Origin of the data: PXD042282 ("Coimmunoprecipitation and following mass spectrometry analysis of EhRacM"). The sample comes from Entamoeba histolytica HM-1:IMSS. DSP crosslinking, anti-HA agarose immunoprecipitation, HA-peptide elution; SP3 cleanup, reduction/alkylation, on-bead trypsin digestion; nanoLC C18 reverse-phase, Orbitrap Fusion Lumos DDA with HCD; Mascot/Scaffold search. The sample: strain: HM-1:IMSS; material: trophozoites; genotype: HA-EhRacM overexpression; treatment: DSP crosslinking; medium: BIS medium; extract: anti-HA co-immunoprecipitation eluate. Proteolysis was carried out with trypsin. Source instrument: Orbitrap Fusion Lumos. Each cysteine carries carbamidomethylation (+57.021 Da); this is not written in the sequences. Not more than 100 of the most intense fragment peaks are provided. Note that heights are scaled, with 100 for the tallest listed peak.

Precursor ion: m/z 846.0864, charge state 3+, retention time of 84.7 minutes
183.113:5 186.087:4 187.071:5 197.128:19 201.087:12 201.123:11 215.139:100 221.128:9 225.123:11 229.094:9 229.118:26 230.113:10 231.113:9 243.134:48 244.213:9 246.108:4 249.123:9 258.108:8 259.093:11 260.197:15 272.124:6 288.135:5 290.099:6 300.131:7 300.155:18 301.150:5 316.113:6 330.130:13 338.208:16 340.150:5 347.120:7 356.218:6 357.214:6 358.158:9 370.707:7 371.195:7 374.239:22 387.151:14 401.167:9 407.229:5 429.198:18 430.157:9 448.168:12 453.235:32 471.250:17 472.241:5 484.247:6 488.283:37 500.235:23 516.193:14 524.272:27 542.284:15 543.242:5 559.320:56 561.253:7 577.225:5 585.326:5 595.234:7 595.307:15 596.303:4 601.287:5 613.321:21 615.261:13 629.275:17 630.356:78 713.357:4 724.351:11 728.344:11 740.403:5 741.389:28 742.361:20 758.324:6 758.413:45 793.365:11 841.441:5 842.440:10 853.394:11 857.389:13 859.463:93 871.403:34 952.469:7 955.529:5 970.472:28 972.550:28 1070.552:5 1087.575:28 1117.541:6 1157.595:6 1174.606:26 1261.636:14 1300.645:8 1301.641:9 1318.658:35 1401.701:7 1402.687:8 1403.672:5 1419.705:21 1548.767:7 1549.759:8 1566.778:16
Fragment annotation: 260.197 y2 +LK; 374.239 y3 +N; 488.283 y4 +N; 559.320 y5 +A; 630.356 y6 +A; 758.413 y7 +Q; 859.463 y8 +T; 972.550 y9 +L; 1087.575 y10 +D; 1174.606 y11 +S; 1261.636 y12 +S; 1318.658 y13 +G; 1419.705 y14 +T; 1566.778 y15 +F; 243.134 b2 +EI; 356.218 b3 +L; 471.250 b4 +D; 542.284 b5 +A; 613.321 b6 +A; 742.361 b7 +E; 871.403 b8 +E; 970.472 b9 +V; 1117.541 b10 +F; 357.214 y3-NH3; 741.389 y7-NH3; 371.195 y7-NH3²⁺; 842.440 y8-NH3; 955.529 y9-NH3; 1070.552 y10-NH3; 1300.645 y13-H2O; 1301.641 y13-NH3; 1401.701 y14-H2O; 1402.687 y14-NH3; 1548.767 y15-H2O; 1549.759 y15-NH3; 225.123 b2-H2O; 338.208 b3-H2O; 453.235 b4-H2O; 524.272 b5-H2O; 595.307 b6-H2O; 724.351 b7-H2O; 853.394 b8-H2O; 952.469 b9-H2O; 215.139 a2; 585.326 a6; 186.087 int(AN); 187.071 int(DA); 201.087 int(AE); 201.123 int(LD-CO); 221.128 int(FT-CO); 229.094 int(NN); 229.118 int(LD); 230.113 int(TQ); 231.113 int(FT-H2O); 246.108 int(TGS); 249.123 int(FT); 258.108 int(DAA); 259.093 int(EE); 272.124 int(AAE); 290.099 int(SSD); 300.131 int(ANN); 300.155 int(LDA); 301.150 int(TQA); 330.130 int(AEE); 340.150 int(EEV-H2O); 347.120 int(GSSD); 358.158 int(EEV); 387.151 int(DAAE); 401.167 int(AAEE); 429.198 int(AEEV)
Best candidate: EILDAAEEVFTGSSDLTQAANNLK
Chance of being right: 99%
Mods: none; Molecular formula: C108H174N28O42; Calculated mass: 2535.2340 Da; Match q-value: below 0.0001; From protein: Uncharacterized protein (EHI_083620, C4M946)